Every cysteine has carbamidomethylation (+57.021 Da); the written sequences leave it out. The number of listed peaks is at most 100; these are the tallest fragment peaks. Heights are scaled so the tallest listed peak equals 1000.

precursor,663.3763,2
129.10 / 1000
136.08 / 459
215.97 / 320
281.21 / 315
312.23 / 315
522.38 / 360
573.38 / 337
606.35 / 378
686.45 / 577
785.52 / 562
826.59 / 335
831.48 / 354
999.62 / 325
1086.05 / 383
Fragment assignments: 573.38 is y5, 686.45 is y6 +I, 785.52 is y7 +V, 999.62 is y9 +DV, 606.35 is y11 2+ +PD, 312.23 is int. VVI
Best match: NPDDVVITLALR, 90%
Modified residues: none
Molecular formula: C58H100N16O19
Backbone bonds with an ion: 5 of 11
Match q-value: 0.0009
Protein: Uncharacterized protein (ASPBRDRAFT_28861, A0A1L9UPP3)
Protein positions: 28-39
Organism: Aspergillus brasiliensis
Observed mass: 1324.738 Da

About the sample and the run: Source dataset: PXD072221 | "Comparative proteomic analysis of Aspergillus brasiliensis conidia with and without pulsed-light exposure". Material from Aspergillus brasiliensis CBS 101740 was analysed. The protein sample was treated with trypsin for digestion. Instrument = Q Exactive HF.